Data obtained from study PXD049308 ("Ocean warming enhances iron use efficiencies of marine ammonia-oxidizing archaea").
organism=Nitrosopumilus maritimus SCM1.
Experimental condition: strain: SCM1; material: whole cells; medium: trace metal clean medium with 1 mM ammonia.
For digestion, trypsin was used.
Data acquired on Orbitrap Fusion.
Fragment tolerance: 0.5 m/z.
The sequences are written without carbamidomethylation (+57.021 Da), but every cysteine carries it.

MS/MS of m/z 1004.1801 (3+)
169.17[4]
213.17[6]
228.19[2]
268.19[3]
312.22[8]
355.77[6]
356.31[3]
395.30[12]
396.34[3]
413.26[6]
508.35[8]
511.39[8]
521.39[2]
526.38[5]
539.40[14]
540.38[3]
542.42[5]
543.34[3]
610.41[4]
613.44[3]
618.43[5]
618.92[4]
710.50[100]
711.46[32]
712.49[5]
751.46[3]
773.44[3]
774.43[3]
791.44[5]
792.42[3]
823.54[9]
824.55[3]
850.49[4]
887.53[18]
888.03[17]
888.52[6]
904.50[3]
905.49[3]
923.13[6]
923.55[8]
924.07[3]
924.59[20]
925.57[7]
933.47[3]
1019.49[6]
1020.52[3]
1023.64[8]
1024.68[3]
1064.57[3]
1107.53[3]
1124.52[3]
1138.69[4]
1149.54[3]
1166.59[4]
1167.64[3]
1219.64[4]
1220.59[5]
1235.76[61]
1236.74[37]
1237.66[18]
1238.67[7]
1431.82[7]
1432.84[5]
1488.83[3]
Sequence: INAEDTFLDFAPSTGPVPDVTIPAGPNVR
Conf.: near certain, 99%
Modified residues: none | Calculated monoisotopic mass: 3009.5084 Da | Backbone bonds with an ion: 16 of 28 | Observed mass: 3009.518 Da | Order not fixed by the main ion series: I1-N2, A3-F7, P12-T14, P16-V17, G25-R29
Fragment matches:
169.17[4] [none]
213.17[6] [none]
228.19[2] [b2]
268.19[3] [none]
312.22[8] [none]
355.77[6] [y7++]
356.31[3] [none]
395.30[12] [none]
396.34[3] [none]
413.26[6] [none]
508.35[8] [none]
511.39[8] [none]
521.39[2] [none]
526.38[5] [none]
539.40[14] [none]
540.38[3] [none]
542.42[5] [y5]
543.34[3] [none]
610.41[4] [none]
613.44[3] [y6]
618.43[5] [y12++]
618.92[4] [none]
710.50[100] [y7]
711.46[32] [y7 13C]
712.49[5] [none]
751.46[3] [none]
773.44[3] [b7-H2O]
774.43[3] [b7-NH3]
791.44[5] [b7]
792.42[3] [b7 13C]
823.54[9] [y8]
824.55[3] [y8 13C]
850.49[4] [none]
887.53[18] [y18++]
888.03[17] [none]
888.52[6] [none]
904.50[3] [b8]
905.49[3] [none]
923.13[6] [y19++]
923.55[8] [none]
924.07[3] [none]
924.59[20] [y9]
925.57[7] [y9 13C]
933.47[3] [none]
1019.49[6] [b9]
1020.52[3] [b9 13C]
1023.64[8] [y10]
1024.68[3] [y10 13C]
1064.57[3] [none]
1107.53[3] [none]
1124.52[3] [none]
1138.69[4] [y11]
1149.54[3] [b10-NH3]
1166.59[4] [b10]
1167.64[3] [b10 13C]
1219.64[4] [b11-H2O]
1220.59[5] [b11-NH3]
1235.76[61] [y12]
1236.74[37] [y12 13C]
1237.66[18] [none]
1238.67[7] [none]
1431.82[7] [y14]
1432.84[5] [y14 13C]
1488.83[3] [y15]